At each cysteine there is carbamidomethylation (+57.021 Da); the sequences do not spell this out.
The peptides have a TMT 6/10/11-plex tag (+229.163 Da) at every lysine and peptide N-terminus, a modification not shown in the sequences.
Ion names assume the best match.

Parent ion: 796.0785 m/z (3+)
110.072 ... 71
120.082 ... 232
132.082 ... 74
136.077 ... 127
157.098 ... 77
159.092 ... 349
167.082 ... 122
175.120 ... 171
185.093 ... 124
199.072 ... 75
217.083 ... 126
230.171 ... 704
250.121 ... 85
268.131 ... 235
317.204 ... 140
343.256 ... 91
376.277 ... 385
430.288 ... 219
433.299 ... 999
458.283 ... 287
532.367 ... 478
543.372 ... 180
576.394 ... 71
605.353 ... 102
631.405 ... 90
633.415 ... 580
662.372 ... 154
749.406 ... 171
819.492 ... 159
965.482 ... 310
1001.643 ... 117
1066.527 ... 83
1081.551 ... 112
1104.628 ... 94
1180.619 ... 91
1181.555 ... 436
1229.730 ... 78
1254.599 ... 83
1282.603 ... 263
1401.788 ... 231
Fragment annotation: y1 +K at 376.277 | y2 +G at 433.299 | y3 +V at 532.367 | y4 +T at 633.415 | y5 +W at 819.492 | y8 +PST at 1104.628 | b1 +I at 343.256 | b2 +D at 458.283 | b3 +F at 605.353 | b4 +G at 662.372 | b5 +S at 749.406 | b7 +TD at 965.482 | b8 +T at 1066.527 | b9 +D at 1181.555 | b10 +T at 1282.603 | a2 at 430.288 | int(VG) at 157.098 | int(PS-18) at 167.082 | int(PS) at 185.093 | int(TD-18) at 199.072 | int(TD) at 217.083 | immonium F at 120.082 | immonium W at 159.092 | cleaved tag at 230.171
Possible peptides:
1. IDFGSTDTDTPSTWTVGK (confident)
PTMs: only the fixed ones
Theoretical neutral mass: 2385.2106 Da
Precursor error: +1.3 ppm
Explained intensity: 77%
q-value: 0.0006
Taxon: Cupriavidus necator
Order taken from the database: T6-D7, P11-T13

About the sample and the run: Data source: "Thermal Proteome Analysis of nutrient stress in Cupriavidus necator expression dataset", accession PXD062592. Taxon: Cupriavidus necator H16. Conditions of this sample: strain: H16; material: cells. Protein digestion was performed with trypsin. For these measurements the instrument was Q Exactive. Processing: isotope clusters collapsed and converted to charge 1; other peaks left as measured.